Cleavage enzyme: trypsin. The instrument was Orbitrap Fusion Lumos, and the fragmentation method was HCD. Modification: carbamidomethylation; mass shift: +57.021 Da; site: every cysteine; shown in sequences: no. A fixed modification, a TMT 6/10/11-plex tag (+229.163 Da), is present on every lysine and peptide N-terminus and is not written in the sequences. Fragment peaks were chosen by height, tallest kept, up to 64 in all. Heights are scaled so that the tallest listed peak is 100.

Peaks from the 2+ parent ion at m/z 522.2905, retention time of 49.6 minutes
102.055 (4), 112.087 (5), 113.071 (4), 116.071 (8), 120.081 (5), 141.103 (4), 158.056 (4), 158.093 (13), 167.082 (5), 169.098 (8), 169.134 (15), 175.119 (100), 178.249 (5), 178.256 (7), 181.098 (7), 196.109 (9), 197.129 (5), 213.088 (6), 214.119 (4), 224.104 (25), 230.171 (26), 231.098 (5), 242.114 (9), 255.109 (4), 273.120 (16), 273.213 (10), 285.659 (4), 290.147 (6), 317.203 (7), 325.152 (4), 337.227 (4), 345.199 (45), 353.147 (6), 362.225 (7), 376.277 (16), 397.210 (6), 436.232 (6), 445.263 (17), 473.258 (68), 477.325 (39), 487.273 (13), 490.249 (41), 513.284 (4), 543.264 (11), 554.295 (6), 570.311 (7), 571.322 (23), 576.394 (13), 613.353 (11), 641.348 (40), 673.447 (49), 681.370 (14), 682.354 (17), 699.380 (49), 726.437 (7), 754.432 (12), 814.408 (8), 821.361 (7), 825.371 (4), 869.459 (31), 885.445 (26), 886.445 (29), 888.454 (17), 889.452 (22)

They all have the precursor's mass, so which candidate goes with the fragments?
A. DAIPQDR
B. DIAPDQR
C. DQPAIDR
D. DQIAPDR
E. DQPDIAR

C
Number of matched b and y ions: 6 for A, 4 for B, 10 for C, 8 for D and 7 for E.

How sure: 99%
Peaks accounted for:
y1: 175.12
y2: 290.15
y5: 571.32
y6: 699.38
b1: 345.20
b2: 473.26
b3: 570.31
b4: 641.35
b5: 754.43
b6: 869.46
y1-17: 158.09
y2-17: 273.12
y5-17: 554.30
y6-18: 681.37
y6-17: 682.35
a1: 317.20
a2: 445.26
a4: 613.35
a5: 726.44
precursor-18^2: 513.28
int. PA-28: 141.10
int. PA: 169.10
int. PAID: 397.21
imm(R-17): 112.09
whole tag: 230.17